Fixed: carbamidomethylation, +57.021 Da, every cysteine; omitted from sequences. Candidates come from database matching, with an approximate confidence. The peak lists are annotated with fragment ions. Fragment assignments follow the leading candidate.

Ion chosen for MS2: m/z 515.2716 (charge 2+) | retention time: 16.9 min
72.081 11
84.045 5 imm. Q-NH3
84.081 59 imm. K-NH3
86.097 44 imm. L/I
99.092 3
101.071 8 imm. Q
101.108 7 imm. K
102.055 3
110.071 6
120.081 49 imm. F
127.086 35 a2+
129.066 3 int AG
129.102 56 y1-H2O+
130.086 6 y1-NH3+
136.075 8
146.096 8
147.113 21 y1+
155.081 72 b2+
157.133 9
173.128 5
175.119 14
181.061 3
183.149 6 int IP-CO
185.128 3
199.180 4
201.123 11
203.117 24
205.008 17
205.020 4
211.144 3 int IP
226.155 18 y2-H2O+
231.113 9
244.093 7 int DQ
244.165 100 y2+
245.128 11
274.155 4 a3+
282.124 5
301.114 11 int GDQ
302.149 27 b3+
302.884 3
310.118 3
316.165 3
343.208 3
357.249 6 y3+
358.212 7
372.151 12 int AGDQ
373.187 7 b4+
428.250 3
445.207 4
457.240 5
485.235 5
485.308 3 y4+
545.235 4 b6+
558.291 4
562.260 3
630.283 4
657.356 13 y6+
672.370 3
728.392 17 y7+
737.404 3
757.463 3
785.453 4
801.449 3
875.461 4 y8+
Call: (+26)-AGFAGDQIPK (highly likely, 90%)
Modifications: an acetaldehyde adduct on the N-terminus
Calculated monoisotopic mass: 1028.5291 Da
Precursor mass error: -0.4 ppm
Share of listed intensity explained: 73%
Cleavages seen: 7 of 9
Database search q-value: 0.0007
Observed mass: 1028.529 Da

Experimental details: The sample was prepared from Mus musculus. Experimental condition: genotype: wild type; treatment: IgG control pull-down. Protease used: trypsin. Precursors were fragmented using HCD; instrument: Q Exactive.